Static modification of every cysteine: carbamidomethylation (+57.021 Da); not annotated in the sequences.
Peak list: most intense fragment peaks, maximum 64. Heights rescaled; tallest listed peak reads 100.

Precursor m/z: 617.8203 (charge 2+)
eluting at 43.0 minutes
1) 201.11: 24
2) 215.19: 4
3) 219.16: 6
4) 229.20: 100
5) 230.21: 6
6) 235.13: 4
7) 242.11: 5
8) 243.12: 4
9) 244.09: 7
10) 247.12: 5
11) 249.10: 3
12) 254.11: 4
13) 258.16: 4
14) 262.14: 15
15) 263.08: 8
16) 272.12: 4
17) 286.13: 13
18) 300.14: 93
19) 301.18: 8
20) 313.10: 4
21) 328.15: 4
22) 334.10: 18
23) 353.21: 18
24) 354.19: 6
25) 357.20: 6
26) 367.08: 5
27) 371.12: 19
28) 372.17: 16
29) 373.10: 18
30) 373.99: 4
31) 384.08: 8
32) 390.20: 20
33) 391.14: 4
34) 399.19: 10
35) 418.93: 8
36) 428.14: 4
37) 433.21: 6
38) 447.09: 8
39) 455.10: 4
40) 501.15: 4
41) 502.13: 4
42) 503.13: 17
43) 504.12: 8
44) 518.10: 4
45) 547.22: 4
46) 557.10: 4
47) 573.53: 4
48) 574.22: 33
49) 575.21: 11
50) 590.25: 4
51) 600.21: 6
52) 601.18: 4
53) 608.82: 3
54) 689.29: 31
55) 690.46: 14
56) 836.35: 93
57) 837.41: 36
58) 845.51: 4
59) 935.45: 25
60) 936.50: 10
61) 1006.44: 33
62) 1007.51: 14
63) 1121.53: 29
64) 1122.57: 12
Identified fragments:
ion	m/z
b_2	229.20
y_7	836.35
b_3	300.14
y_7 M+1	837.41
y_9	1006.44
y_5	574.22
y_6	689.29
y_10	1121.53
y_8	935.45
a_2	201.11
y_3	390.20
a_4	371.12
y_3-NH3	373.10
y_4	503.13
y_2	262.14
y_9 M+1	1007.51
y_6 M+1	690.46
y_10 M+1	1122.57
y_5 M+1	575.21
y_8 M+1	936.50
b_4	399.19
y_7 2+	418.93
y_2-H2O	244.09
b_8	845.51
y_3-NH3 M+1	373.99
y_3 M+1	391.14
a_3	272.12
prec-H2O 2+	608.82
Best match: IDAVFDALQDK, 99%
Elemental formula: C55H87N13O19
Theoretical neutral mass: 1233.6241 Da
Precursor mass error: +1.6 ppm
Intensity explained: 75%
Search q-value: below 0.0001
Organism: Bacillus subtilis
Observed mass: 1233.626 Da

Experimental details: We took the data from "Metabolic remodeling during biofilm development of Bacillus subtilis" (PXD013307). The analysed material came from Bacillus subtilis subsp. subtilis NCIB 3610 = ATCC 6051 = DSM 10. Recorded for this sample: strain: NCIB 3610; material: pellicle biofilm cells; time: 32 h. Proteolysis: trypsin. The fragmentation method was HCD. Fragment tolerance: 0.5 m/z.